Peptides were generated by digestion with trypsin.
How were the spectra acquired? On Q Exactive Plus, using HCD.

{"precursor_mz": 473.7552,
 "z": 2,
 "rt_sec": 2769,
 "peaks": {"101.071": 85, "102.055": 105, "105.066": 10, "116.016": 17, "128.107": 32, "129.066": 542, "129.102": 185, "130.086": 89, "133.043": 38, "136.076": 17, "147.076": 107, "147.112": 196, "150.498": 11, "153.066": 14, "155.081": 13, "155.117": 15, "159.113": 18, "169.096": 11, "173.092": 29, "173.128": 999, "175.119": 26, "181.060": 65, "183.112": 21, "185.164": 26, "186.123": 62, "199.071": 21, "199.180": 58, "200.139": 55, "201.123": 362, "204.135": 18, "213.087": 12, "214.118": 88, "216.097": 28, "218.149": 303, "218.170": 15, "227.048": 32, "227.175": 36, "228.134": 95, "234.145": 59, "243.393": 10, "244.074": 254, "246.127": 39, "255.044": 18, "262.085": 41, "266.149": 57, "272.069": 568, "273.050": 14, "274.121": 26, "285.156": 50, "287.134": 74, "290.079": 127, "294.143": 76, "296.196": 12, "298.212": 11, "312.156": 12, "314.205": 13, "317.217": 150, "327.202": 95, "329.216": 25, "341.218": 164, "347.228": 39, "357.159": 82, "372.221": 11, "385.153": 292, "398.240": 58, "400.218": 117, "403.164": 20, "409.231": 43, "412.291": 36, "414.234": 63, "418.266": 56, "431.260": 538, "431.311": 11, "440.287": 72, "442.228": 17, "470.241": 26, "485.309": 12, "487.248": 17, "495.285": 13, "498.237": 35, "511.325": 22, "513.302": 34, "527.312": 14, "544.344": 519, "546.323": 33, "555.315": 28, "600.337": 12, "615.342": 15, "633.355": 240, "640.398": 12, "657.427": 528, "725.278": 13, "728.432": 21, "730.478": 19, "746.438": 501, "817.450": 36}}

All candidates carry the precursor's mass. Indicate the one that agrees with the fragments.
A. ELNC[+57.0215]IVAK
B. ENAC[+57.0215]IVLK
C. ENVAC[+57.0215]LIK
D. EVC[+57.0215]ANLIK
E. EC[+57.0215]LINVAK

Candidate E, EC[+57.0215]LINVAK.

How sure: almost certain
Interpreted peaks: y1 at 147.112, y2 at 218.149, y3 at 317.217, y4 at 431.260, y5 at 544.344, y6 at 657.427, y6 2+ at 329.216, y7 at 817.450, y7 2+ at 409.231, b2 at 290.079, b3 at 403.164, y1-H2O at 129.102, y1-NH3 at 130.086, y2-H2O at 200.139, y2-NH3 at 201.123, y4-NH3 at 414.234, y5-NH3 at 527.312, y6-NH3 at 640.398, b2-H2O at 272.069, b3-H2O at 385.153, b4-H2O at 498.237, a1 at 102.055, a2 at 262.085, internal NV-CO at 186.123, internal LI-CO at 199.180, internal NV at 214.118, internal LI at 227.175, internal IN at 228.134, internal C[+57.0215]L-CO at 246.127, internal C[+57.0215]L at 274.121, internal NVA at 285.156, internal INV at 327.202, internal LIN at 341.218, internal INVA at 398.240, internal LINV at 440.287, immonium C(cam) at 133.043
Probable co-eluting peptide: TVISQALSK, charge 2, m/z 473.78; its peaks: y2 at 234.145, b3 at 314.205, y3 at 347.228, y4 at 418.266, y5 at 546.323, b6 at 600.337, y6 at 633.355, y7 at 746.438